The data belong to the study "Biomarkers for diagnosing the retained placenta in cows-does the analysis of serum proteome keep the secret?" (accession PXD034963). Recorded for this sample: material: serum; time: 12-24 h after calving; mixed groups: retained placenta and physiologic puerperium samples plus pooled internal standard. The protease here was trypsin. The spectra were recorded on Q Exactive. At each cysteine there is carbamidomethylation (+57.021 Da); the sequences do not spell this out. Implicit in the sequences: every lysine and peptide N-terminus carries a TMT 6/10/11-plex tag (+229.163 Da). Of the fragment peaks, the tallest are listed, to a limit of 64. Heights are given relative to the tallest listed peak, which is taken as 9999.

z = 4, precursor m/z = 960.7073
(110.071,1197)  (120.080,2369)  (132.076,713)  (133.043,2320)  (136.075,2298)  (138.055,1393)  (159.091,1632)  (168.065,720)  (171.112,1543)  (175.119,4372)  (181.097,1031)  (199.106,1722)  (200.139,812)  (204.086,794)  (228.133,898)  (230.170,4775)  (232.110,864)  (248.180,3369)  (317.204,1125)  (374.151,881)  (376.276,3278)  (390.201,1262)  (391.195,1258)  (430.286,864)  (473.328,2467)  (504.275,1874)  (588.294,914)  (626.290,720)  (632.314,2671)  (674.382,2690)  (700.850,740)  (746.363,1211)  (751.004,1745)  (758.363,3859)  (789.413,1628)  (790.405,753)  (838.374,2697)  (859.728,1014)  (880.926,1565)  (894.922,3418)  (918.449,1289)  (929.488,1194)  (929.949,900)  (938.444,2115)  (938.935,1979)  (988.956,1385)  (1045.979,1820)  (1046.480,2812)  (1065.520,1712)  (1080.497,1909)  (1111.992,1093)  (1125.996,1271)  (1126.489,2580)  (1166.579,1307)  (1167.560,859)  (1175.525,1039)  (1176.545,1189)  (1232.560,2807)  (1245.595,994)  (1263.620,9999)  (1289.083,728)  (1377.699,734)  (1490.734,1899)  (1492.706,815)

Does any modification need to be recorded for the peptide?
Nope.

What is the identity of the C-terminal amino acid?
Arginine, R.

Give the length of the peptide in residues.
Residue count: 31.

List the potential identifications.
CLGGEWSRPQDCISTNCVNLPTFEDAVLTDR
How sure: 99%

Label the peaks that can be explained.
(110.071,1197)[n/a]  (120.080,2369)[imm. F]  (132.076,713)[n/a]  (133.043,2320)[imm. C(cam)]  (136.075,2298)[n/a]  (138.055,1393)[n/a]  (159.091,1632)[imm. W]  (168.065,720)[n/a]  (171.112,1543)[int(LG)]  (175.119,4372)[y1]  (181.097,1031)[int(PT-H2O)]  (199.106,1722)[int(PT)]  (200.139,812)[int(NL-CO)]  (204.086,794)[n/a]  (228.133,898)[int(NL)]  (230.170,4775)[whole tag]  (232.110,864)[n/a]  (248.180,3369)[n/a]  (317.204,1125)[n/a]  (374.151,881)[int(NCV)]  (376.276,3278)[n/a]  (390.201,1262)[b1]  (391.195,1258)[y3]  (430.286,864)[n/a]  (473.328,2467)[n/a]  (504.275,1874)[y4]  (588.294,914)[b8²⁺]  (626.290,720)[n/a]  (632.314,2671)[y11²⁺]  (674.382,2690)[y6]  (700.850,740)[b10²⁺]  (746.363,1211)[b5]  (751.004,1745)[n/a]  (758.363,3859)[b11²⁺]  (789.413,1628)[y7]  (790.405,753)[n/a]  (838.374,2697)[b12²⁺]  (859.728,1014)[n/a]  (880.926,1565)[n/a]  (894.922,3418)[b13²⁺]  (918.449,1289)[y8]  (929.488,1194)[n/a]  (929.949,900)[n/a]  (938.444,2115)[b14²⁺]  (938.935,1979)[n/a]  (988.956,1385)[b15²⁺]  (1045.979,1820)[b16²⁺]  (1046.480,2812)[b16²⁺ M+1]  (1065.520,1712)[y9]  (1080.497,1909)[n/a]  (1111.992,1093)[n/a]  (1125.996,1271)[b17²⁺]  (1126.489,2580)[b17²⁺ M+1]  (1166.579,1307)[y10]  (1167.560,859)[n/a]  (1175.525,1039)[b18²⁺]  (1176.545,1189)[n/a]  (1232.560,2807)[b19²⁺]  (1245.595,994)[y11-H2O]  (1263.620,9999)[y11]  (1289.083,728)[b20²⁺]  (1377.699,734)[n/a]  (1490.734,1899)[y13]  (1492.706,815)[n/a]

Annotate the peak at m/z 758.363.
The signal at m/z 758.363 corresponds to b11²⁺, namely the first 11 residues (CLGGEWSRPQD), charge 2+.